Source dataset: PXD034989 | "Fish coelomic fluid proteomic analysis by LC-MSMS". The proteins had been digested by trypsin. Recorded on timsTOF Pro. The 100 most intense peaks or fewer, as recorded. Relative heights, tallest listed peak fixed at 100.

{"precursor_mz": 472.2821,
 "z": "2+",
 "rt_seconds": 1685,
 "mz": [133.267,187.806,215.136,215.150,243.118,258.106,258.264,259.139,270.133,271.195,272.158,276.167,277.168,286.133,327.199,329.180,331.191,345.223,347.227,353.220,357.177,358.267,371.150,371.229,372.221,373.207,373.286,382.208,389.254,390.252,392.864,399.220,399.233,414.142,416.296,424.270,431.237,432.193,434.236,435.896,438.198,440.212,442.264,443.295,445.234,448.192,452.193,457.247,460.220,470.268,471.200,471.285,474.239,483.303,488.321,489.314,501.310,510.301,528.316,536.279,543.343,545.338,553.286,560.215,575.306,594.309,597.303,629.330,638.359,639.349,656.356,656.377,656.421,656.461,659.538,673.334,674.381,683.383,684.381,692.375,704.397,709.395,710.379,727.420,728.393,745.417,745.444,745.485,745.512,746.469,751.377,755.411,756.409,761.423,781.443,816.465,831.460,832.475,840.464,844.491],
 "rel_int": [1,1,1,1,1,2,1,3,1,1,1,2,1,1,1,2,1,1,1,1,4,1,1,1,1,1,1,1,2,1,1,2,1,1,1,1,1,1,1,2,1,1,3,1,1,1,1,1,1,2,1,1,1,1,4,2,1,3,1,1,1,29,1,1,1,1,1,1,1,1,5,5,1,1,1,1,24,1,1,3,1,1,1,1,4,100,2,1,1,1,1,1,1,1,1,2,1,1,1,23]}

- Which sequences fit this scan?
  VVAEGVLTR
Est. probability: 99%

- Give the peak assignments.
  258.11 internal AEG | 259.14 y_2-NH3 | 276.17 y_2 | 329.18 y_6-NH3(2+) | 357.18 internal VAEG | 371.23 a_4 | 372.22 y_3-NH3 | 373.21 y_7(2+) | 389.25 y_3 | 399.22 b_4 | 488.32 y_4 | 528.32 y_5-NH3 | 545.34 y_5 | 656.38 y_6-H2O | 674.38 y_6 | 727.42 y_7-H2O | 728.39 y_7-NH3 | 745.42 y_7 | 844.49 y_8